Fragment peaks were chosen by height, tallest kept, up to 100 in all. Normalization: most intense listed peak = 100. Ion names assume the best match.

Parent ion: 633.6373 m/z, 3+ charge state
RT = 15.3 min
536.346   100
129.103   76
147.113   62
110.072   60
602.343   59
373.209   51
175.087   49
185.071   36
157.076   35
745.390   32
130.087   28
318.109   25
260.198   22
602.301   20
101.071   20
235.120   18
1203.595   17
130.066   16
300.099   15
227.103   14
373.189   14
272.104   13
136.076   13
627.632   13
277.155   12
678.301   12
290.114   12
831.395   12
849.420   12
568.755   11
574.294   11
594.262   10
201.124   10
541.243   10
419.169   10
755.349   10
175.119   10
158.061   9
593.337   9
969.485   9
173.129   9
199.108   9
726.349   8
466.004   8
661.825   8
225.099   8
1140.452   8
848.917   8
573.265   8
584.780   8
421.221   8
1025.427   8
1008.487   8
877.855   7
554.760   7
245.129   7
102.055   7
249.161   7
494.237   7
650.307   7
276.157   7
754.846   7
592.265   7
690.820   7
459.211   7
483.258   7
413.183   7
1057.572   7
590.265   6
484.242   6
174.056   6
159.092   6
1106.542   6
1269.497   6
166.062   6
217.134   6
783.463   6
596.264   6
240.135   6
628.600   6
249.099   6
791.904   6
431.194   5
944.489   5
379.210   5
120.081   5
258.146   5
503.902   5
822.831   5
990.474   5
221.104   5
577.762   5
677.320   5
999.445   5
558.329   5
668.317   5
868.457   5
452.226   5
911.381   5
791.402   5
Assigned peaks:
147.113: y1
276.157: y2
373.209: y3
745.390: y6
969.485: y8
1106.542: y9
1203.595: y10
602.301: y10^2
791.402: y13^2
848.917: y14^2
318.109: b2
431.194: b3
577.762: b9^2
129.103: y1-18
130.087: y1-17
258.146: y2-18
483.258: y4-18
484.242: y4-17
661.825: y11-18^2
726.349: y12-17^2
300.099: b2-18
413.183: b3-18
541.243: b4-18
678.301: b5-18
999.445: b8-18
568.755: b9-18^2
690.820: b11-18^2
754.846: b12-18^2
175.087: a1
290.114: a2
627.632: parent-18^3
199.108: int PE-28
217.134: int PF-28
225.099: int HS
227.103: int PE
235.120: int HP
245.129: int PF
373.189: int PFQ
379.210: int LQH
459.211: int HPHS
494.237: int DLQH
101.071: Imm-Q
102.055: Imm-E
110.072: Imm-H
120.081: Imm-F
159.092: Imm-W
755.349: b12-18^2 M+1
791.904: y13^2 M+1
849.420: y14^2 M+1
Rank 1: W[Oxidation]DLQHPHSHPFQPEK (confidence 0.90)
Mods: oxidation on W1; Calculated monoisotopic mass: 1897.8860 Da; Intensity explained: 56%; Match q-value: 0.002; Protein match: Hepatocyte growth factor-like protein (Mst1, P26928); Location: 215-229; Organism: Mus musculus; Observed mass: 1897.890 Da

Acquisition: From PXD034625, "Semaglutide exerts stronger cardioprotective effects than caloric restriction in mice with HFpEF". Organism(s): Mus musculus. Sample conditions: material: blood plasma. Enzyme used for proteolysis: trypsin. Fragment ions were generated by HCD.